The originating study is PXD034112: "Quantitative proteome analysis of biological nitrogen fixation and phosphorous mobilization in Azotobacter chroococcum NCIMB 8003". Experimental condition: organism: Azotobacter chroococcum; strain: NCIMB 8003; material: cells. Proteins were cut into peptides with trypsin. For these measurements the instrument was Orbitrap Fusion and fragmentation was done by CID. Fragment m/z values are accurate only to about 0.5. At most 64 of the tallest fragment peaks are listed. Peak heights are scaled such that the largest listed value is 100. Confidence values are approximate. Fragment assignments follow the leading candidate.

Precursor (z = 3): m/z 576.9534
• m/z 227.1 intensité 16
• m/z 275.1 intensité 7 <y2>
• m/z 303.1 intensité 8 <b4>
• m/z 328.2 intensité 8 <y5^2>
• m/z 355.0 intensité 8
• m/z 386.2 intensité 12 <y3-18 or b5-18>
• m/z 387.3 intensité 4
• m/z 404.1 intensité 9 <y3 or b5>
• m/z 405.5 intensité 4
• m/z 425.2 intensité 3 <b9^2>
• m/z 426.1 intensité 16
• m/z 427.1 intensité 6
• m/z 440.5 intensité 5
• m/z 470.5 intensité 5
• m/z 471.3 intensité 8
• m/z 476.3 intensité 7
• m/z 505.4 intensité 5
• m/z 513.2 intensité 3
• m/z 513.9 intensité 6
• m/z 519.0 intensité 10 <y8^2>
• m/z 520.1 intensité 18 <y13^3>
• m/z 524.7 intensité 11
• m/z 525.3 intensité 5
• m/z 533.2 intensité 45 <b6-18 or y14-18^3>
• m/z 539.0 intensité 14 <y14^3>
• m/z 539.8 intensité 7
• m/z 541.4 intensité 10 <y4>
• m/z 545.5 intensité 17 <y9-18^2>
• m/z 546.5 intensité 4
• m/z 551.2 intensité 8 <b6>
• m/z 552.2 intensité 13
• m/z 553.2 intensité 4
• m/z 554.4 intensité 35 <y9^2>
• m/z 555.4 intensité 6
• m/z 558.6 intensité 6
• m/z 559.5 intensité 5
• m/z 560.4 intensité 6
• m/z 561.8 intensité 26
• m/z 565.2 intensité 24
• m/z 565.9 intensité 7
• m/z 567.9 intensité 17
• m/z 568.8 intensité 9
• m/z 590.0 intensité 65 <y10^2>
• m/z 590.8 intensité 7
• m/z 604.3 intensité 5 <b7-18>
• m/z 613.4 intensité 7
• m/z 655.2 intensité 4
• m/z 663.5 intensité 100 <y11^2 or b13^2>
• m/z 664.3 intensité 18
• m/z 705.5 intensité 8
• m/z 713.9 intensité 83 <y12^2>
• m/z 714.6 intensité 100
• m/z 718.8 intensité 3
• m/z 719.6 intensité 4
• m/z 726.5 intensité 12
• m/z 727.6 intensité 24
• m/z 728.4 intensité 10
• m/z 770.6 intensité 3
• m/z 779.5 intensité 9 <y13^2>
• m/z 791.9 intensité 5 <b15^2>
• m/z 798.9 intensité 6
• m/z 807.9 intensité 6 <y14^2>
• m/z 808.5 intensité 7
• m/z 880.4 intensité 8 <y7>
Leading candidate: GGGMTFAARPQNHEQK
How sure: 0.99
Alternative assignments: nothing close
Modifications: none
Bond coverage: 11 of 15
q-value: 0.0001
Observed mass: 1727.838 Da
Residues whose order the peaks leave open: T5-F6, P10-Q11, H13-E14